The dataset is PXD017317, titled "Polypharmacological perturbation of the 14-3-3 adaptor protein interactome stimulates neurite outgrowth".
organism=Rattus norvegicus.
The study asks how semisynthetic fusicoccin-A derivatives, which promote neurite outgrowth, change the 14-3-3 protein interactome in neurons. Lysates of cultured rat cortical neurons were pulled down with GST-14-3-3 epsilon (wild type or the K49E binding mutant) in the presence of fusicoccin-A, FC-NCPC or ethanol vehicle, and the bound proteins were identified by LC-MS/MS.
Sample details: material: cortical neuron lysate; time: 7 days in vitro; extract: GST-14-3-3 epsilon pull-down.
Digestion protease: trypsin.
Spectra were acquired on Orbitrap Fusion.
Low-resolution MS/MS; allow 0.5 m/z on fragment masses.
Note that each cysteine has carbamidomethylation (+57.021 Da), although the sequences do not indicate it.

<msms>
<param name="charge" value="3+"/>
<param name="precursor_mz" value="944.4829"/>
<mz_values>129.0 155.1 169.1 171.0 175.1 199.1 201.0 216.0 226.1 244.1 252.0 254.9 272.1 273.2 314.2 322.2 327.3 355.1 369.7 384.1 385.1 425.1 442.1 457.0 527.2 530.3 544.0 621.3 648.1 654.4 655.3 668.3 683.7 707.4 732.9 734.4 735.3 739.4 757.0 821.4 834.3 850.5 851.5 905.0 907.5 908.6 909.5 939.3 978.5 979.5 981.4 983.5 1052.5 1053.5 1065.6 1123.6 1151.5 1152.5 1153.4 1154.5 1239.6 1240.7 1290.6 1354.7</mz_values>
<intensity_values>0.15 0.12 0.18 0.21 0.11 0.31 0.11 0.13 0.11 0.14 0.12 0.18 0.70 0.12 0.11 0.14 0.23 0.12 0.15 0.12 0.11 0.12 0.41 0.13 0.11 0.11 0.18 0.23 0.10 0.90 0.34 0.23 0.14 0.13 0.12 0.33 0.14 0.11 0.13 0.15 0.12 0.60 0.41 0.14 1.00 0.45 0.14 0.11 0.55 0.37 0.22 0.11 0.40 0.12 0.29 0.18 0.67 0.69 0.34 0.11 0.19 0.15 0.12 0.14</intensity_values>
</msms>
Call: IGELAHLSCAVPTQDSSSAGPVPTAIPR - near certain, 99%
Mods: only the fixed ones
Elemental formula: C121H199N35O41S
Matched intensity: 66%
Bond coverage: 17 of 27
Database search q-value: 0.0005
Protein: RING-type E3 ubiquitin transferase (Sh3rf3, M0R6D9)
Peak labels:
y1 175.1
y2 272.1
y6 654.4
y8 850.5
y9 907.5
y10 978.5
y11 1065.6
y12 1152.5
y13 1239.6
y14 1354.7
b2 171.0
b6 621.3
b7 734.4
b8 821.4
b9 981.4
b10 1052.5
b10++ 527.2
b11 1151.5
b14++ 739.4
y15-H2O++ 732.9
a11 1123.6
y6 isotope 655.3
b7 isotope 735.3
y8 isotope 851.5
y9 isotope 908.6
y10 isotope 979.5
b10 isotope 1053.5
y12 isotope 1153.4
y13 isotope 1240.7